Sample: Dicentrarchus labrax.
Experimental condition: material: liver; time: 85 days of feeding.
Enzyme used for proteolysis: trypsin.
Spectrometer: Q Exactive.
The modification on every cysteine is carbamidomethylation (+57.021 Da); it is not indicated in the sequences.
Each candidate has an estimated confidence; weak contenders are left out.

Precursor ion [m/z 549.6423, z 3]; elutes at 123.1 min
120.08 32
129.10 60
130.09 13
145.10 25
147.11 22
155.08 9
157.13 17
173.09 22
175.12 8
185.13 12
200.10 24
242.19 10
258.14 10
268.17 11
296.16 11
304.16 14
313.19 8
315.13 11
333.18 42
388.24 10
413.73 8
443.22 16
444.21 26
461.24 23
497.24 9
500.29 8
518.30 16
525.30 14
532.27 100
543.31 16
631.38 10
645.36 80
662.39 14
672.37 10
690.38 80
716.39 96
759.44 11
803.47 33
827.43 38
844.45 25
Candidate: ATLKEFIQALAQGEK
Posterior probability: 0.99
Mass error: +0.7 ppm; Explained intensity: 92%; Residues whose order the peaks leave open: A1-T2, L3-E5, G13-E14
Fragment ions:
mz,ion
532.27,y5
716.39,y7
645.36,y6
690.38,b6
129.10,y1-H2O
333.18,y3
827.43,y8-NH3
803.47,b7
120.08,imm. F
444.21,y4-NH3
844.45,y8
145.10,a2
200.10,int(QA)
461.24,y4
147.11,y1
173.09,b2
157.13,int(AL-CO)
518.30,int(LKEF)
543.31,b5
443.22,y4-H2O
525.30,b5-H2O
662.39,a6
130.09,y1-NH3
185.13,int(AL)
268.17,b3-H2O
315.13,int(QGE)
258.14,y2-H2O
242.19,int(LK)
672.37,b6-H2O
155.08,b2-H2O
413.73,y8-H2O^2
313.19,int(IQA)